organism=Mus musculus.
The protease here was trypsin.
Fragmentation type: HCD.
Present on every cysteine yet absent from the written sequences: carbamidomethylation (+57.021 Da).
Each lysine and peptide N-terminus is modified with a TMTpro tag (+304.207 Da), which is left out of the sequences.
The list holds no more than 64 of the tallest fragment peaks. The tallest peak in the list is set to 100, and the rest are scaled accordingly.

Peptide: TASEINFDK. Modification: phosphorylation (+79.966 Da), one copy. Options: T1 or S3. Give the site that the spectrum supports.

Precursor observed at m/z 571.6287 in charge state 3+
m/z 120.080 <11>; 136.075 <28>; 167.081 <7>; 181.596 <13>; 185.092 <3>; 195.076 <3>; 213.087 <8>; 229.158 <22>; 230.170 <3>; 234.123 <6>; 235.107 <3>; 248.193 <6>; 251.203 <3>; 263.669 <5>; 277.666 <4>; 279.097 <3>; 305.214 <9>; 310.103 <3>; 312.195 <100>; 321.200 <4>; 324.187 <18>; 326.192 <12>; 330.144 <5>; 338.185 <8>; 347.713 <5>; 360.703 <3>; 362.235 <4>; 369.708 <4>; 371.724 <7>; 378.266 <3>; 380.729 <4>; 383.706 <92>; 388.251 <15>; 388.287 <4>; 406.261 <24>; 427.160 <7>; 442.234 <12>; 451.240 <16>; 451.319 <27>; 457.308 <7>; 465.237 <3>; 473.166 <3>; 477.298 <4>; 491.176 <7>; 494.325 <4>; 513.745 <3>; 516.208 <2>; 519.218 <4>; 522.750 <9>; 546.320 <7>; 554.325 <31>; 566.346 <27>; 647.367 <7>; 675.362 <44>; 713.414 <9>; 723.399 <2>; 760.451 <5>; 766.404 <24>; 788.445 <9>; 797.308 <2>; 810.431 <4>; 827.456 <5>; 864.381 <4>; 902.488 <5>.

Supporting ion data: b1 at 406.261 and b2 at 477.298. Fit: S3, not T1. Site = S3; peptide = TAS[Phospho]EINFDK.

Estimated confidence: 99%
Peaks accounted for: 120.080 (immonium F); 305.214 (tag ion); 378.266 (a1); 406.261 (b1); 451.319 (y1); 477.298 (b2); 546.320 (b3-H3PO4); 566.346 (y2); 675.362 (b4-H3PO4); 713.414 (y3); 788.445 (b5-H3PO4); 810.431 (y4-NH3); 827.456 (y4); 902.488 (b6-H3PO4)